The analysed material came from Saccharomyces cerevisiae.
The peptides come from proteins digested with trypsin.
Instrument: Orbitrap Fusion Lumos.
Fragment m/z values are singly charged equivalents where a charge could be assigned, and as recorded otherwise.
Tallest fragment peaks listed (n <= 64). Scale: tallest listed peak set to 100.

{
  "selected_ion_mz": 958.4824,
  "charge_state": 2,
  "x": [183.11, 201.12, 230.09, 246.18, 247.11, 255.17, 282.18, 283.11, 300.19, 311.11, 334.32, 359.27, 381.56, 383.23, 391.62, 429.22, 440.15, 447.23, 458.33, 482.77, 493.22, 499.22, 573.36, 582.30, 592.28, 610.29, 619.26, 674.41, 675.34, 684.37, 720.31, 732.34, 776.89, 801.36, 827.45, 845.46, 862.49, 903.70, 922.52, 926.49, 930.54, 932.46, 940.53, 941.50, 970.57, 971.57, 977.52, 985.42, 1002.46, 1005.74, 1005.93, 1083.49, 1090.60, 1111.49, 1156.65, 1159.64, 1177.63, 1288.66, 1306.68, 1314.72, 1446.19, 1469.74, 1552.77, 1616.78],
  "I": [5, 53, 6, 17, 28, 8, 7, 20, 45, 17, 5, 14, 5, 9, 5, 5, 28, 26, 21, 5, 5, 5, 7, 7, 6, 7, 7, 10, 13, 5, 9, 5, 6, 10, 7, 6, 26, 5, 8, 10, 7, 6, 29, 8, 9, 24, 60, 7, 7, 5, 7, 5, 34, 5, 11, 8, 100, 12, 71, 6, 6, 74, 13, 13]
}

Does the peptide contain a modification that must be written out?
Yes, oxidation on M4.

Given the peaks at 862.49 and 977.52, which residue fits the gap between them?
They sit 115.03 apart, and that matches aspartate (D) (residue mass 115.03).

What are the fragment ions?
183.11 b2-H2O; 201.12 b2; 246.18 y2; 247.11 int VM(ox); 282.18 b3-H2O; 283.11 int M(ox)Y-CO; 300.19 b3; 311.11 int M(ox)Y; 359.27 y3; 383.23 b4-CH4SO; 429.22 b4-H2O; 440.15 int M(ox)YE; 447.23 b4; 458.33 y4; 573.36 y5; 582.30 a5; 592.28 b5-H2O; 610.29 b5; 674.41 y6; 675.34 b6-CH4SO; 845.46 y8-NH3; 862.49 y8; 926.49 parent-CH4SO++; 977.52 y9; 1090.60 y10; 1177.63 y11; 1288.66 y12-H2O; 1306.68 y12; 1469.74 y13; 1552.77 y14-CH4SO; 1616.78 y14

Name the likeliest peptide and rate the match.
SLVM(ox)YESLDSTTDVIVK
Certainty: 99%
Alternative assignments: n/a

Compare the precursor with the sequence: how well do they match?
With a calculated m/z of 958.4821, the error comes to +0.3 ppm.

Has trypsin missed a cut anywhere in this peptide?
No.

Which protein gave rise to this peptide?
Nucleoporin NUP82 (NUP82, P40368), residues 230 to 246.